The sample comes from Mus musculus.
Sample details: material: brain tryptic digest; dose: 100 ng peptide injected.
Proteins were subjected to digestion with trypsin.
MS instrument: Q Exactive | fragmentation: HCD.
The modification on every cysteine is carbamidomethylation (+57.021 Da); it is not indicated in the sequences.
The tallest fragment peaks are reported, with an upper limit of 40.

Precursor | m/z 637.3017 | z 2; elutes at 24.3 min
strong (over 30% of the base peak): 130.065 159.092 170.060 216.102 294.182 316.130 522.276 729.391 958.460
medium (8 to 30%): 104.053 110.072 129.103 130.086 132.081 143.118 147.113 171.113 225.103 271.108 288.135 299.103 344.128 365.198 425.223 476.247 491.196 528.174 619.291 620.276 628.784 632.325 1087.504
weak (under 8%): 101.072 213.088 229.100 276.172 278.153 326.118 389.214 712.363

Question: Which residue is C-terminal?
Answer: Lysine, i.e. K.

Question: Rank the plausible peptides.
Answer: {"WEGGDPGVSNQK": "99%"}

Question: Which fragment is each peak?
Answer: y1 = 147.11, y3 = 389.21, y4 = 476.25, y7 = 729.39, y7²⁺ = 365.20, y10 = 958.46, y11 = 1087.50, b2 = 316.13, y1-H2O = 129.10, y1-NH3 = 130.09, y7-NH3 = 712.36, a2 = 288.14, p-NH3²⁺ = 628.78, int(DP) = 213.09, immonium Q = 101.07, immonium W = 159.09

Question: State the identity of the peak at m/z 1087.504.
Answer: Identity of m/z 1087.504: y11 - the last 11 residues (EGGDPGVSNQK), charge 1+.

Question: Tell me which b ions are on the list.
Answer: b2.